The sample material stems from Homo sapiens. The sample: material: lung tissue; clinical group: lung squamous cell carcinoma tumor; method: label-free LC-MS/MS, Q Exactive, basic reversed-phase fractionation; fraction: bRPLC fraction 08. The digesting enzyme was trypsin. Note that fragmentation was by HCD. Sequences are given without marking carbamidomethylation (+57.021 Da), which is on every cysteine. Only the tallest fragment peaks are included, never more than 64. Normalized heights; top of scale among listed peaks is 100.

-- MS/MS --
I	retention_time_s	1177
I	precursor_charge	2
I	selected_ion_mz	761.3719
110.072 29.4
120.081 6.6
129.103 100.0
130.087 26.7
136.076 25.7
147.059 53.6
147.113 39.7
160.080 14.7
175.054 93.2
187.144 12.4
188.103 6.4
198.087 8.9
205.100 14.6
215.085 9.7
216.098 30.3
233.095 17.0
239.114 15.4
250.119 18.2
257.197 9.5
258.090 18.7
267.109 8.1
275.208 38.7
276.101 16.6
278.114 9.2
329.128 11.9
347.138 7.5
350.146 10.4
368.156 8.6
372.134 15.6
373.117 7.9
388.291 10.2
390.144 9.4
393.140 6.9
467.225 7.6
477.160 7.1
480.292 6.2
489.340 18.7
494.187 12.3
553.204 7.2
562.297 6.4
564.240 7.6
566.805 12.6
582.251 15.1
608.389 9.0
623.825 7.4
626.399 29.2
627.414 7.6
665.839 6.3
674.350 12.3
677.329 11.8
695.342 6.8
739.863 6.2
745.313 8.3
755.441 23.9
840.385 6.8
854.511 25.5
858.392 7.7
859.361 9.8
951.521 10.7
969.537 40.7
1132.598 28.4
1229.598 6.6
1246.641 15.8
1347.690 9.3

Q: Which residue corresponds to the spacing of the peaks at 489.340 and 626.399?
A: The match is histidine (H): gap 137.059, residue mass 137.059.

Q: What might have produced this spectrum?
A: {"(+43.01)-MTNYDVEHTIKK": 0.99}

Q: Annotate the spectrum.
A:
147.11	y1
275.21	y2
388.29	y3
489.34	y4
626.40	y5
755.44	y6
854.51	y7
969.54	y8
1132.60	y9
566.81	y9^2+
1246.64	y10
623.83	y10^2+
1347.69	y11
674.35	y11^2+
175.05	b1
276.10	b2
390.14	b3
553.20	b4
129.10	y1-H2O
130.09	y1-NH3
257.20	y2-H2O
608.39	y5-H2O
951.52	y8-H2O
665.84	y11-NH3^2+
258.09	b2-H2O
372.13	b3-H2O
373.12	b3-NH3
147.06	a1
188.10	internal TN-CO
198.09	internal TN-H2O
216.10	internal TN
239.11	internal HT
250.12	internal NY-CO
267.11	internal EH
278.11	internal NY
350.15	internal EHT-H2O
368.16	internal EHT
393.14	internal NYD
467.23	internal VEHT
480.29	internal HTIK
494.19	internal TNYD
110.07	Imm-H
136.08	Imm-Y

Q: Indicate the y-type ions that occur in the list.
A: y1, y2, y3, y4, y5, y6, y7, y8, y9, y10 and y11.

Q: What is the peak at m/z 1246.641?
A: The m/z 1246.641 peak is y10, meaning the last 10 residues (NYDVEHTIKK), charge 1+.